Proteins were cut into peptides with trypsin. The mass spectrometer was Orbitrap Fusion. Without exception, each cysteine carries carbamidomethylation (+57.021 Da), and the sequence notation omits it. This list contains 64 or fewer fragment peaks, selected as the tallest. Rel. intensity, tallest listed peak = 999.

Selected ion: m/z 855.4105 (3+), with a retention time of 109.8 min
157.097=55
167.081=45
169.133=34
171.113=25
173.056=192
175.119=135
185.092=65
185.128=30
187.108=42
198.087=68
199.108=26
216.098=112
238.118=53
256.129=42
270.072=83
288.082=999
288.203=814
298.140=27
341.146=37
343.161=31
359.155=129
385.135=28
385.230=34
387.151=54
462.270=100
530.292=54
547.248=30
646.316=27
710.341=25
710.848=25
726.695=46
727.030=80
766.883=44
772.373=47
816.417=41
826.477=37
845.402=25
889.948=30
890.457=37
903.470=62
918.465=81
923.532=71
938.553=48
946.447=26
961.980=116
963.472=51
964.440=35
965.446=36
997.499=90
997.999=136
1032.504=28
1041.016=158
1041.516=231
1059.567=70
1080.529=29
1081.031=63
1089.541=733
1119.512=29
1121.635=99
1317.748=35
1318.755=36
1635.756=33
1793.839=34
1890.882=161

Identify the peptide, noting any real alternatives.
DGDVPSASGFVINMDRPQFQDIR
Match probability: 0.99

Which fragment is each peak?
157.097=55 [internal-PS-CO]
167.081=45 [internal-PS-H2O]
169.133=34 [?]
171.113=25 [?]
173.056=192 [b2]
175.119=135 [y1]
185.092=65 [internal-PS]
185.128=30 [?]
187.108=42 [?]
198.087=68 [internal-ASG-H2O]
199.108=26 [?]
216.098=112 [internal-ASG]
238.118=53 [internal-PSA-H2O]
256.129=42 [internal-PSA]
270.072=83 [b3-H2O]
288.082=999 [b3]
288.203=814 [y2]
298.140=27 [?]
341.146=37 [?]
343.161=31 [internal-PSAS]
359.155=129 [a4]
385.135=28 [?]
385.230=34 [?]
387.151=54 [b4]
462.270=100 [?]
530.292=54 [y8++]
547.248=30 [internal-PSASGF]
646.316=27 [?]
710.341=25 [y11++]
710.848=25 [y11++ isotope]
726.695=46 [?]
727.030=80 [?]
766.883=44 [y12++]
772.373=47 [?]
816.417=41 [y13++]
826.477=37 [?]
845.402=25 [?]
889.948=30 [y14++]
890.457=37 [y14++ isotope]
903.470=62 [y7]
918.465=81 [y15++]
923.532=71 [?]
938.553=48 [?]
946.447=26 [?]
961.980=116 [y16++]
963.472=51 [?]
964.440=35 [?]
965.446=36 [?]
997.499=90 [y17++]
997.999=136 [y17++ isotope]
1032.504=28 [y18-NH3++]
1041.016=158 [y18++]
1041.516=231 [y18++ isotope]
1059.567=70 [y8]
1080.529=29 [y19-H2O++]
1081.031=63 [y19-NH3++]
1089.541=733 [y19++]
1119.512=29 [?]
1121.635=99 [?]
1317.748=35 [?]
1318.755=36 [?]
1635.756=33 [?]
1793.839=34 [?]
1890.882=161 [?]

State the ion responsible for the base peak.
The peak at m/z 288.082 is assigned to b3, which represents the first 3 residues (DGD), charge 1+.